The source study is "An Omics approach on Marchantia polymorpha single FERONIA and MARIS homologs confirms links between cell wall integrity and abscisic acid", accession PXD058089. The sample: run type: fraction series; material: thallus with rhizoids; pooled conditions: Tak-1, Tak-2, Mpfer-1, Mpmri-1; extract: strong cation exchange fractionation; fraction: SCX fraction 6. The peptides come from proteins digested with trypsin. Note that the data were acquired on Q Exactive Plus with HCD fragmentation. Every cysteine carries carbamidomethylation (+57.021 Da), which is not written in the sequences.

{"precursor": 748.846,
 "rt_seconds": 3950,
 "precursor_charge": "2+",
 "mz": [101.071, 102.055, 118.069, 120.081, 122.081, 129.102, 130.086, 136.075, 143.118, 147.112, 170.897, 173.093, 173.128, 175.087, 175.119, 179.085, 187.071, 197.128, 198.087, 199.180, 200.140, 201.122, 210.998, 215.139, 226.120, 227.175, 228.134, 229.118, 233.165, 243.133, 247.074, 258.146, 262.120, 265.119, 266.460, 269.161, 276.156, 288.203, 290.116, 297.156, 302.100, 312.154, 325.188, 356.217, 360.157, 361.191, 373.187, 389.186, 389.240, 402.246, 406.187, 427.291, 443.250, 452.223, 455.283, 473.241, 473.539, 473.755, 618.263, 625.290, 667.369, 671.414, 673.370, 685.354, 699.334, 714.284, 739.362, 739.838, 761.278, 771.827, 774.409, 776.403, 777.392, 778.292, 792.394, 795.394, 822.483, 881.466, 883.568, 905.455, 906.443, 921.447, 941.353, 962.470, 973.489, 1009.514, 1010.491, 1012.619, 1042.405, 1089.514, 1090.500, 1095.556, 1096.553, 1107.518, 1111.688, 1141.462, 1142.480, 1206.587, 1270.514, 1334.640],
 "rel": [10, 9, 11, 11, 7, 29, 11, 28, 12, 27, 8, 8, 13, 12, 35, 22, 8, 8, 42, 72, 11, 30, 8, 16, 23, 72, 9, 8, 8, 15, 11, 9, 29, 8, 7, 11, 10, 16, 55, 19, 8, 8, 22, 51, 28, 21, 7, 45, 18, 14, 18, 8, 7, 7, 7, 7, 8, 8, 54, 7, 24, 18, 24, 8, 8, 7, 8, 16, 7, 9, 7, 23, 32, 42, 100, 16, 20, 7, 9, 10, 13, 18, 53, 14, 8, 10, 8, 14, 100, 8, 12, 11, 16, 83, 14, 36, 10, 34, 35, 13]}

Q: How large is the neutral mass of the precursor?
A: 1495.677 Da; that is (m/z − 1.00728) times 2.

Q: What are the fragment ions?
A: y1 +R = 175.12, y3 +CA = 406.19, y5 +PD = 618.26, y6 +C = 778.29, y7 +Y = 941.35, y8 +T = 1042.41, y9 +V = 1141.46, y10 +E = 1270.51, b2 +LL = 227.18, b3 +E = 356.22, b4 +V = 455.28, y6-17 = 761.28, a2 = 199.18, a4 = 427.29, parent-18^2 = 739.84, internal-LEVT = 443.25, imm(E) = 102.06, imm(Y) = 136.08

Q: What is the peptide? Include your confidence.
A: LLEVTYCPDCAR
Confidence: 99%
Competing matches: nothing close

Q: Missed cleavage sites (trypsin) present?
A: Zero missed sites.

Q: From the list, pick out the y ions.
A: y1, y3, y5, y6, y7, y8, y9 and y10.